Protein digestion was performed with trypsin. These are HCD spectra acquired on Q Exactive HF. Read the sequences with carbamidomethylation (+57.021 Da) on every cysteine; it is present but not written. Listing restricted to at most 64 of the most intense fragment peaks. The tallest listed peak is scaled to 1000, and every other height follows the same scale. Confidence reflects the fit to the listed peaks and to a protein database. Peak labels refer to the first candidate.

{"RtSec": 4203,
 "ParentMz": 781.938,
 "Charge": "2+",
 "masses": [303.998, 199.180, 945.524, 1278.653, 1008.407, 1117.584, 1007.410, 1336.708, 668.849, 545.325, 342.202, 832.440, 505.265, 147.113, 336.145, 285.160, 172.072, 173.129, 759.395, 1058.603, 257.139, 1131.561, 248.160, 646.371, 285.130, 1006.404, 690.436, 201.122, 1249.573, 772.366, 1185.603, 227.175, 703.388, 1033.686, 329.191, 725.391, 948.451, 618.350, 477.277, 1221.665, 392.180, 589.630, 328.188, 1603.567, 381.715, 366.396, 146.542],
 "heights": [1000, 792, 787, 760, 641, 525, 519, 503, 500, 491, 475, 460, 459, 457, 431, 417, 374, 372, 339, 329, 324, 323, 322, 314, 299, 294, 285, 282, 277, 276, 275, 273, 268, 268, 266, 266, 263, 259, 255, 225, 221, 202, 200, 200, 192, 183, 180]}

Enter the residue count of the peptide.
Number of residues: 13.

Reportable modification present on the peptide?
No modification to report.

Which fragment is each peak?
147.11 y1 | 646.37 y5 | 703.39 y6 | 832.44 y7 | 945.52 y8 | 1058.60 y9 | 1221.67 y10 | 1336.71 y11 | 668.85 y11++ | 725.39 y12++ | 227.18 b2 | 342.20 b3 | 505.27 b4 | 618.35 b5 | 199.18 a2 | 392.18 internal IDY

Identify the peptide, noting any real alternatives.
IIDYLLEGKEEIK
Certainty: 99%
Other possibilities: n/a

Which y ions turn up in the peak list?
y1, y5, y6, y7, y8, y9, y10, y11 and y12.

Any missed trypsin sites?
The chain stayed uncut after K9, which makes 1.

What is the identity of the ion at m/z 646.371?
The peak at m/z 646.371 is the ion y5, which here means the last 5 residues (KEEIK), charge 1+.

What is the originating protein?
Phosphodiesterase (pde6c, Q6P4P8), residues 316 to 328.